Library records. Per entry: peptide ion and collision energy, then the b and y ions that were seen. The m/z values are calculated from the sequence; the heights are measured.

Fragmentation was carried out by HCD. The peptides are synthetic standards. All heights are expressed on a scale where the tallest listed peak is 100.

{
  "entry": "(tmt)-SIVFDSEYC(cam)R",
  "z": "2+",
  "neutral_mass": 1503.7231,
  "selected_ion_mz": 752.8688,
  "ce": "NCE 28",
  "peaks": [[175.119,20,"y1"],[317.202,25,"b1"],[335.150,4,"y2"],[430.286,27,"b2"],[498.213,24,"y3"],[529.355,21,"b3"],[627.255,2,"y4"],[676.423,8,"b4"],[714.288,100,"y5"],[791.450,83,"b5"],[829.315,7,"y6"],[878.482,5,"b6"],[976.383,15,"y7"],[1007.525,23,"b7"],[1075.451,13,"y8"],[1170.588,5,"b8"],[1188.535,7,"y9"],[1330.619,5,"b9"]]
}

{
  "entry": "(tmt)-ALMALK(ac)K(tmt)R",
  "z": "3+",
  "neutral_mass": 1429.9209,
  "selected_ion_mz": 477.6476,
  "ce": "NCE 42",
  "peaks": [[175.119,84,"y1"],[266.692,4,"y2++"],[301.207,67,"b1"],[351.745,5,"y3++"],[408.287,4,"y4++"],[414.291,100,"b2"],[443.805,7,"y5++"],[509.326,11,"y6++"],[532.377,4,"y2"],[545.332,81,"b3"],[565.868,15,"y7++"],[616.369,65,"b4"],[702.482,6,"y3"],[729.453,16,"b5"],[815.566,4,"y4"],[886.604,8,"y5"],[899.559,4,"b6"],[1017.644,5,"y6"]]
}

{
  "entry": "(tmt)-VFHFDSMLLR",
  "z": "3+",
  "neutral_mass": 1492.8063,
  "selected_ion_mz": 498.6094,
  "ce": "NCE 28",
  "peaks": [[175.119,15,"y1"],[288.203,6,"y2"],[307.187,100,"b3++"],[329.239,14,"b1"],[380.721,17,"b4++"],[401.287,15,"y3"],[438.234,77,"b5++"],[441.231,5,"y7++"],[476.307,84,"b2"],[481.750,19,"b6++"],[509.761,6,"y8++"],[532.328,15,"y4"],[547.271,6,"b7++"],[603.813,8,"b8++"],[613.366,65,"b3"],[619.360,63,"y5"],[734.387,90,"y6"],[881.455,53,"y7"]]
}

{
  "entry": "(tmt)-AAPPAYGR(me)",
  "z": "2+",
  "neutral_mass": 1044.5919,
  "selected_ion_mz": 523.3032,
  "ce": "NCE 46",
  "peaks": [[189.135,69,"y1"],[246.156,10,"y2"],[301.207,76,"b1"],[372.244,100,"b2"],[409.219,5,"y3"],[469.297,12,"b3"],[480.257,7,"y4"],[577.309,12,"y5"],[637.387,20,"b5"],[674.362,25,"y6"],[745.399,11,"y7"]]
}

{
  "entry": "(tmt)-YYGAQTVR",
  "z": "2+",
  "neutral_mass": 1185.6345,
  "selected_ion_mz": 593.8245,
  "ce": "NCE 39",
  "peaks": [[175.119,100,"y1"],[274.187,15,"y2"],[375.235,6,"y3"],[393.234,48,"b1"],[503.294,4,"y4"],[556.297,21,"b2"],[613.318,49,"b3"],[631.352,22,"y6"],[684.355,67,"b4"],[794.416,51,"y7"],[812.414,57,"b5"],[913.462,36,"b6"]]
}

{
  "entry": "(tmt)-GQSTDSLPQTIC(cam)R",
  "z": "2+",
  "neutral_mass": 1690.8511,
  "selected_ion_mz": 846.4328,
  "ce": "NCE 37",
  "peaks": [[175.119,43,"y1"],[287.192,33,"b1"],[335.150,17,"y2"],[415.250,34,"b2"],[448.234,11,"y3"],[502.282,17,"b3"],[549.281,11,"y4"],[603.330,10,"b4"],[677.340,4,"y5"],[718.357,100,"b5"],[774.393,61,"y6"],[805.389,73,"b6"],[887.477,12,"y7"],[918.473,93,"b7"],[974.509,94,"y8"],[1015.526,2,"b8"],[1089.536,11,"y9"],[1143.584,9,"b9"],[1190.583,10,"y10"],[1244.632,5,"b10"],[1277.615,16,"y11"],[1357.716,2,"b11"],[1405.674,5,"y12"],[1517.747,9,"b12"]]
}

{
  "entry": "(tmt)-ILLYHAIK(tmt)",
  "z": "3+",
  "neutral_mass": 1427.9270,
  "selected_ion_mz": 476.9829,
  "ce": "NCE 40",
  "peaks": [[343.254,38,"b1"],[349.232,6,"y4++"],[376.276,57,"y1"],[435.276,7,"b5++"],[456.338,84,"b2"],[470.795,2,"b6++"],[489.360,50,"y2"],[560.397,62,"y3"],[569.422,100,"b3"],[697.456,8,"y4"],[732.486,52,"b4"],[869.545,1,"b5"]]
}

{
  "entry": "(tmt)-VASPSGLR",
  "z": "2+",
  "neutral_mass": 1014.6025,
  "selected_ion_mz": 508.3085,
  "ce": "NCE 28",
  "peaks": [[175.119,100,"y1"],[329.239,57,"b1"],[400.276,25,"b2"],[487.308,62,"b3"],[529.309,25,"y5"],[616.341,18,"y6"],[671.393,17,"b5"],[687.378,68,"y7"],[728.414,54,"b6"],[841.498,44,"b7"]]
}

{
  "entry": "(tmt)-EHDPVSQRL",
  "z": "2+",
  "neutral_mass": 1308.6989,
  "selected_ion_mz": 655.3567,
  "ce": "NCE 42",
  "peaks": [[288.203,5,"y2"],[354.679,6,"b4++"],[359.213,30,"b1"],[404.214,3,"b5++"],[416.262,3,"y3"],[447.730,2,"b6++"],[496.272,16,"b2"],[503.294,3,"y4"],[589.809,2,"b8++"],[611.299,94,"b3"],[699.415,100,"y6"],[708.351,4,"b4"],[807.420,6,"b5"],[814.442,3,"y7"],[951.501,5,"y8"],[1022.510,2,"b7"]]
}

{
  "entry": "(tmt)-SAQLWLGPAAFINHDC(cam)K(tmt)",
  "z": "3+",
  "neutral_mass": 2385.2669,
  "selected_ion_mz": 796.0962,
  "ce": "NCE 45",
  "peaks": [[317.202,16,"b1"],[376.276,19,"y1"],[388.239,28,"b2"],[394.700,5,"y4++"],[516.298,100,"b3"],[536.306,38,"y2"],[629.382,83,"b4"],[651.333,20,"y3"],[788.392,6,"y4"],[815.461,27,"b5"],[902.435,6,"y5"],[928.545,12,"b6"],[985.567,13,"b7"],[1015.519,1,"y6"],[1153.657,1,"b9"],[1162.588,1,"y7"]]
}

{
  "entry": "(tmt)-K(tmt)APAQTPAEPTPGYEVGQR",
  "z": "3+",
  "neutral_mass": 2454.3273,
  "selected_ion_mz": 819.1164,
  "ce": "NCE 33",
  "peaks": [[175.119,6,"y1"],[294.218,3,"b1++"],[303.178,1,"y2"],[329.736,11,"b2++"],[360.199,6,"y3"],[378.263,2,"b3++"],[413.781,14,"b4++"],[453.227,28,"y8++"],[459.267,12,"y4"],[477.810,75,"b5++"],[503.751,3,"y9++"],[528.334,100,"b6++"],[552.278,5,"y10++"],[576.861,3,"b7++"],[587.428,10,"b1"],[588.310,4,"y5"],[612.379,32,"b8++"],[616.799,1,"y11++"],[658.465,11,"b2"],[676.901,61,"b9++"],[700.844,7,"y13++"],[725.427,3,"b10++"],[751.373,4,"y6"],[775.951,7,"b11++"],[808.395,5,"y7"],[826.555,4,"b4"],[905.448,27,"y8"],[954.614,11,"b5"],[999.041,1,"b15++"],[1006.495,4,"y9"],[1055.661,13,"b6"],[1103.548,49,"y10"],[1223.751,2,"b8"],[1232.591,5,"y11"],[1303.628,5,"y12"],[1352.794,5,"b9"],[1400.680,15,"y13"],[1501.728,1,"y14"]]
}

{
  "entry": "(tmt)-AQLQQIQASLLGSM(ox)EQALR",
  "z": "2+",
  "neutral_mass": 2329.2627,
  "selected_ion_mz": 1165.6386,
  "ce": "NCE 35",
  "peaks": [[175.119,40,"y1"],[288.203,7,"y2"],[301.207,52,"b1"],[359.240,9,"y3"],[429.266,100,"b2"],[487.299,29,"y4"],[542.350,59,"b3"],[616.341,12,"y5"],[670.409,74,"b4"],[798.467,98,"b5"],[850.409,3,"y7"],[907.430,10,"y8"],[911.551,60,"b6"],[1020.514,7,"y9"],[1039.610,47,"b7"],[1110.647,29,"b8"],[1197.679,24,"b9"],[1220.630,9,"y11"],[1291.667,9,"y12"],[1310.763,16,"b10"],[1419.726,12,"y13"],[1423.847,19,"b11"],[1480.869,7,"b12"],[1532.810,7,"y14"],[1567.901,3,"b13"],[1660.869,3,"y15"],[1788.927,3,"y16"],[1902.011,2,"y17"]]
}

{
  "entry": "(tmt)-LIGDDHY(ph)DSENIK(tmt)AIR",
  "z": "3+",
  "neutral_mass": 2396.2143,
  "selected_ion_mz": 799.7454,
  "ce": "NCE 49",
  "peaks": [[175.119,80,"y1"],[288.203,27,"y2"],[343.254,100,"b1"],[358.753,2,"y4++"],[359.240,19,"y3"],[440.740,12,"b6++"],[456.338,26,"b2"],[513.360,8,"b3"],[562.255,4,"b7++"],[580.353,6,"y8++"],[619.768,6,"b8++"],[628.387,37,"b4"],[716.498,6,"y4"],[743.414,73,"b5"],[829.582,3,"y5"],[880.473,5,"b6"],[943.625,6,"y6"],[1159.700,5,"y8"],[1274.727,2,"y9"]]
}